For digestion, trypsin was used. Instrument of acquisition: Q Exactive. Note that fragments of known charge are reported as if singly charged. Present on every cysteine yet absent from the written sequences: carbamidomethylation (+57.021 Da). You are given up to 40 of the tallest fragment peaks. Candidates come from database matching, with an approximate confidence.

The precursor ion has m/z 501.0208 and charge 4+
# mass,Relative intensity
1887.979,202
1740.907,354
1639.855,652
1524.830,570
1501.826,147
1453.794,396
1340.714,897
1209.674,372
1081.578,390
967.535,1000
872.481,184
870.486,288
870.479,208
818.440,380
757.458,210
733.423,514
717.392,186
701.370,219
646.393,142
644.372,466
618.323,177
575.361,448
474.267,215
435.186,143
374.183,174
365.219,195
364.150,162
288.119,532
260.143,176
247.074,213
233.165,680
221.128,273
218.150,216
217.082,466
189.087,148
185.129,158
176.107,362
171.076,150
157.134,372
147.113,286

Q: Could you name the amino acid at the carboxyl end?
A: K = lysine.

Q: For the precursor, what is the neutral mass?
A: By the relation M = (m/z − 1.00728) × 4, M is 2000.054 Da.

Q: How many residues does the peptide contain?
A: Peptide length = 18 residues.

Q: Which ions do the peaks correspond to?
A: y1 (147.11), y2 (218.15), y3 (365.22), y6 (646.39), y7 (733.42), y8 (870.49), y9 (967.54), y10 (1081.58), y11 (1209.67), y12 (1340.71), y13 (1453.79), y14 (1524.83), y15 (1639.86), y16 (1740.91), y17 (1887.98), a2 (233.17), int. AI-CO (157.13), int. AI (185.13), int. TD-CO (189.09), int. TD (217.08), int. MK (260.14), int. TDA (288.12), int. FTD (364.15), int. MKN (374.18), int. FTDA (435.19)

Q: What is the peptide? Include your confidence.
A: LFTDAIMKNPHSAPLFAK
Assignment confidence: 99%

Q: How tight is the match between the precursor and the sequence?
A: Compared with the calculated m/z (501.0211), the error amounts to -0.6 ppm.

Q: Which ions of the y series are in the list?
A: y1, y2, y3, y6, y7, y8, y9, y10, y11, y12, y13, y14, y15, y16 and y17.